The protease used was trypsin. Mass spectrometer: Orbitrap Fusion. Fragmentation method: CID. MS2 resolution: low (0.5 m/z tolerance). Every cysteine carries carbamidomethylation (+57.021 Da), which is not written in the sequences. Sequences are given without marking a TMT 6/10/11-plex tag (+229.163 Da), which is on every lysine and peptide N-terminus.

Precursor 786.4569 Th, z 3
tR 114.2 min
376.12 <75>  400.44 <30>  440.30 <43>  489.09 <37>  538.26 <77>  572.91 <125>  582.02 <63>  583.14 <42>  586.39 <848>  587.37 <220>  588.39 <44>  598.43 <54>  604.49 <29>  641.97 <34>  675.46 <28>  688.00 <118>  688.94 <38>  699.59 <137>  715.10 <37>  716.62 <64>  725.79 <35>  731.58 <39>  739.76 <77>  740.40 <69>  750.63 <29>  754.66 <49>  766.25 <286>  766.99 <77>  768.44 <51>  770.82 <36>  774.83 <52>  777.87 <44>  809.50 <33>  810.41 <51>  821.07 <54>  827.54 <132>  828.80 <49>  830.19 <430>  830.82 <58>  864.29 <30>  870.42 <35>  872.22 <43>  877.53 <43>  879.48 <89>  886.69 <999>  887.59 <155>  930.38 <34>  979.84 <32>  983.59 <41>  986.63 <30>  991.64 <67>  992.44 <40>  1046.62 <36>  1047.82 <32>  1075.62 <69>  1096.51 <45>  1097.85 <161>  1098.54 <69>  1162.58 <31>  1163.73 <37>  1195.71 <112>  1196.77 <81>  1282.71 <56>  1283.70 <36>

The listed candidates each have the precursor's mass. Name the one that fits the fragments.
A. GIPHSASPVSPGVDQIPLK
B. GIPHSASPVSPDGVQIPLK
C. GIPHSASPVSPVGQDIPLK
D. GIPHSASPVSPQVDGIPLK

B. Number of matched b and y ions: 23 for A, 26 for B, 21 for C and 21 for D.

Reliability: near certain
Explained peaks: 586.39 [y3+], 699.59 [y4+], 827.54 [y5+], 983.59 [y7+], 1195.71 [y9+], 598.43 [y9++], 1282.71 [y10+], 641.97 [y10++], 879.48 [b7+], 1075.62 [b9+], 538.26 [b9++], 1162.58 [b10+], 688.00 [b12++], 766.25 [b14++], 830.19 [b15++], 886.69 [b16++], 991.64 [b18++], 809.50 [y5-H2O+], 572.91 [b10-H2O++], 587.37 [y3+ isotope], 1196.77 [y9+ isotope], 1283.70 [y10+ isotope]